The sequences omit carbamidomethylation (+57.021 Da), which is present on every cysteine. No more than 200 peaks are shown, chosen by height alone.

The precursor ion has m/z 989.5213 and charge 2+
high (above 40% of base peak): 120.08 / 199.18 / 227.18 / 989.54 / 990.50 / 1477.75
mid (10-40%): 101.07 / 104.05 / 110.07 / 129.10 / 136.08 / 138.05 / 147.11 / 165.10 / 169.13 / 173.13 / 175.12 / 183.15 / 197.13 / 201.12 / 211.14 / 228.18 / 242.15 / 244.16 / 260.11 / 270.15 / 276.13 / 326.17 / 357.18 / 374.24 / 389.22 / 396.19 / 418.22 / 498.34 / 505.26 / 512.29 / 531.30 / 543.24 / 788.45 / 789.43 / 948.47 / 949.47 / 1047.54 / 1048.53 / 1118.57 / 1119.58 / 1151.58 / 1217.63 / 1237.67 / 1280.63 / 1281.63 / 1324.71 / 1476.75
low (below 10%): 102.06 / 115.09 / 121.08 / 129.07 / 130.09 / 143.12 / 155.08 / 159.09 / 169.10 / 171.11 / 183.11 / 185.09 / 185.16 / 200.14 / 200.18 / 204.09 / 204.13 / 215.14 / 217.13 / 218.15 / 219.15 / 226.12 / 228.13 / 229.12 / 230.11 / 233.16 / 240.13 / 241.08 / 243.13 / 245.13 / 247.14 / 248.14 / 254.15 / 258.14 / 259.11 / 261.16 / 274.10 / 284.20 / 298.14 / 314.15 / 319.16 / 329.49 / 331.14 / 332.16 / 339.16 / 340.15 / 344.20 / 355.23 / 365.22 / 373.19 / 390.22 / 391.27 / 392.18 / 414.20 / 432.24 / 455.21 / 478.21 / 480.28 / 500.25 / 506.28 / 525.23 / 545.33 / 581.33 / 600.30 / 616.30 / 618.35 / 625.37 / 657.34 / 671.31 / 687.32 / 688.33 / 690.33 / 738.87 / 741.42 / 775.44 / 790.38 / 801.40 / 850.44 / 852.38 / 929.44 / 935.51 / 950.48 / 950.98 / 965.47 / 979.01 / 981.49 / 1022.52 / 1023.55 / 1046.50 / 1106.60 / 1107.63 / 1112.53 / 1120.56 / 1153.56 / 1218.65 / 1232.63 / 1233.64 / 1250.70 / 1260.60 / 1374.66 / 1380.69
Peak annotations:
147.11: y1+
218.15: y2+
365.22: y3+
512.29: y4+
625.37: y5+
788.45: y6+
935.51: y7+
1022.52: y8+
1151.58: y9+
1280.63: y10+
1476.75: y12+
738.87: y12++
227.18: b2+
374.24: b3+
129.10: y1-H2O+
130.09: y1-NH3+
200.14: y2-H2O+
201.12: y2-NH3+
581.33: b5-H2O+
199.18: a2+
326.17: internal-PVE
389.22: internal-IFQ
455.21: internal-PVEE
101.07: imm. Q
102.06: imm. E
120.08: imm. F
136.08: imm. Y
121.08: imm. F isotope
200.18: a2+ isotope
228.18: b2+ isotope
1281.63: y10+ isotope
1477.75: y12+ isotope
Interpretation: LIFQPVEESFYLFFAK
Est. probability: 99%
PTMs: none | Calculated mass: 1977.0288 Da | Residues whose order the peaks leave open: P5-V6

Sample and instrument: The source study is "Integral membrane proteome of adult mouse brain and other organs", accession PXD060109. Species of origin: Mus musculus. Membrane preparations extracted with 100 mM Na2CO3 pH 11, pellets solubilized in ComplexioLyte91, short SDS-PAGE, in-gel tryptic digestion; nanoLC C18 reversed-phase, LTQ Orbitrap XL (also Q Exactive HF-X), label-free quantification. Recorded for this sample: genotype: wild type; material: intestine; extract: integral membrane fraction (carbonate-extracted); time: adult. Digest: trypsin.